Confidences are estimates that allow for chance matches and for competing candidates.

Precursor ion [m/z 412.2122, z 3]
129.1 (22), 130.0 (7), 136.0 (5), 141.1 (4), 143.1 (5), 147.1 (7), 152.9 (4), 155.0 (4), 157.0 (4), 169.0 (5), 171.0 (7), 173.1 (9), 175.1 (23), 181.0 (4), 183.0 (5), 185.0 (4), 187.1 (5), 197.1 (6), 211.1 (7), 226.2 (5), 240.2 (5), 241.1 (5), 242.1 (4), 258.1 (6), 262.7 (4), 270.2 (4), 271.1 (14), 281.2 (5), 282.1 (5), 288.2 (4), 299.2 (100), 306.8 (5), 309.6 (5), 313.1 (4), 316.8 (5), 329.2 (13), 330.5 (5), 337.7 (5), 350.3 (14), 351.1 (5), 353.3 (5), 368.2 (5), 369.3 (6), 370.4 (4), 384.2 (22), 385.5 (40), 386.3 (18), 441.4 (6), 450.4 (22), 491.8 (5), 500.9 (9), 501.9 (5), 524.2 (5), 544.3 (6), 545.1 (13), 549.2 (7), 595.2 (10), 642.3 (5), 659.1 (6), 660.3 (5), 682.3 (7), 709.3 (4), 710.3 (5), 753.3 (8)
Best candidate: M(ox)STEASARPLR
Confidence: very high
Chemical formula: C49H87N17O18S; Calculated mass: 1233.6136 Da; Explained intensity: 21%; Bonds covered: 5 of 10; Protein match: Dynactin subunit 1 (Dctn1, P28023); Position in protein: 18-28; Order taken from the database: M1-S2, E4-A5, S6-P9
Peaks accounted for:
175.1  y1
288.2  y2
350.3  y6++
450.4  y8++
500.9  y9++
271.1  y2-NH3 or y4++
385.5  y3 or y7++

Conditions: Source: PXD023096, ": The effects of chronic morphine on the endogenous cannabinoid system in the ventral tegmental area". Source organism: Rattus norvegicus. Experimental condition: strain: Sprague Dawley; material: ventral tegmental area tissue; extract: RIPA lysate, SDS-PAGE in-gel trypsin digest. Instrument used: Orbitrap Fusion Lumos. The fragment scans are low resolution (about ±0.5 m/z).